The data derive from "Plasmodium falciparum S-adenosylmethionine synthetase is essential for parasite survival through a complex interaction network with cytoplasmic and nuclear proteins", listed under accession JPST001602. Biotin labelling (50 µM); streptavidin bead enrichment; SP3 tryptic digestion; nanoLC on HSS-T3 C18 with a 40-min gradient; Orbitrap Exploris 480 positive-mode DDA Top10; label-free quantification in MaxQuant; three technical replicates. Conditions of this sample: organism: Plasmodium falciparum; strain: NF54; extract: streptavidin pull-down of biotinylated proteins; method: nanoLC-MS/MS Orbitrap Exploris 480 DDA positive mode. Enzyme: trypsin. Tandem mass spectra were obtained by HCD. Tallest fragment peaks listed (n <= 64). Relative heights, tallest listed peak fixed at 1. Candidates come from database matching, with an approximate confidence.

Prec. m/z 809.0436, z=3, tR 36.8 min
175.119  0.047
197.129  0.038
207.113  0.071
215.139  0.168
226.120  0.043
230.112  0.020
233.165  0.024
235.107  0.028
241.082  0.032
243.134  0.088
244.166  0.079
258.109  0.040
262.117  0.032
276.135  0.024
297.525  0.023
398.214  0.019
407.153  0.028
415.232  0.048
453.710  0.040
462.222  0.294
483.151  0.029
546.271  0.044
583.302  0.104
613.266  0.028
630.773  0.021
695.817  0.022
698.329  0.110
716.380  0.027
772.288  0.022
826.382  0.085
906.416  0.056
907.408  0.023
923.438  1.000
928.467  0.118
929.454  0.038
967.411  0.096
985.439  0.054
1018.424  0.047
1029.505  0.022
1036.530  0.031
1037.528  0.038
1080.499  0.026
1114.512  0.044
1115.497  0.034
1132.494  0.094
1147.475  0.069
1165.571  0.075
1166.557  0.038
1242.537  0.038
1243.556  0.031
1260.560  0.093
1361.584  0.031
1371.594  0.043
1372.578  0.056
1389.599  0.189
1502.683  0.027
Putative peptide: EIFIDHDDFQEIPQDNFFR (almost certain)
Mods: none
Monoisotopic mass: 2424.1022 Da
Precursor mass error: +2.8 ppm
Share of listed intensity explained: 73%
Backbone bonds with an ion: 10 of 18
Neutral mass: 2424.109 Da
Order taken from the database: E1-I2, F3-D8, N16-F18
Fragment annotation: y1+ at 175.119; y4+ at 583.302; y5+ at 698.329; y6+ at 826.382; y7+ at 923.438; y7++ at 462.222; y8+ at 1036.530; y9+ at 1165.571; b2+ at 243.134; b8+ at 985.439; b9+ at 1132.494; b10+ at 1260.560; b10++ at 630.773; b11+ at 1389.599; b12+ at 1502.683; y7-NH3+ at 906.416; y7-NH3++ at 453.710; b8-H2O+ at 967.411; b10-H2O+ at 1242.537; b11-H2O+ at 1371.594; b11-NH3+ at 1372.578; a2+ at 215.139; int(PQ) at 226.120; int(QE-CO) at 230.112; int(QE) at 258.109; int(FQ) at 276.135; int(DHDD) at 483.151; y8+ iso1 at 1037.528